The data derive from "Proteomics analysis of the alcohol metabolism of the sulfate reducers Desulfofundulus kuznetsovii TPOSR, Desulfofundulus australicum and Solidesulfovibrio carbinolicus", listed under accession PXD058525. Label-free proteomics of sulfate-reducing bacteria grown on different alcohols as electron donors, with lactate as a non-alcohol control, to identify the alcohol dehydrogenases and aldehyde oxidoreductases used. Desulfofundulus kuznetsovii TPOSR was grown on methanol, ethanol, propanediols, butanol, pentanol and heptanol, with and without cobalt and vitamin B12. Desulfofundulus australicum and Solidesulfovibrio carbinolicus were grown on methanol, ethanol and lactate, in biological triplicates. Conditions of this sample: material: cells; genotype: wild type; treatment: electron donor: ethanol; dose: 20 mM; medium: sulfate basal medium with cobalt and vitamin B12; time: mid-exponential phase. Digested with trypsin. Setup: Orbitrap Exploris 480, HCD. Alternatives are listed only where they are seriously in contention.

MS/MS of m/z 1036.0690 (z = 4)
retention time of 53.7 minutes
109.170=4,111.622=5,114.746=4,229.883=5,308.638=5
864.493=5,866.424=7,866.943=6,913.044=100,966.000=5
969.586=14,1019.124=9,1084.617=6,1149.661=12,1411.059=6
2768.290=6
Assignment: VVEAFIESANKPEWMIMEVIPVIPPELRPLVPLDGGR
Chance of being right: 0.60
Measured neutral mass: 4140.247 Da
Annotation:
109.170=4 = ?,111.622=5 = ?,114.746=4 = ?,229.883=5 = ?,308.638=5 = ?
864.493=5 = ?,866.424=7 = b15++,866.943=6 = ?,913.044=100 = y17++,966.000=5 = ?
969.586=14 = y18++,1019.124=9 = y19++,1084.617=6 = ?,1149.661=12 = ?,1411.059=6 = ?
2768.290=6 = ?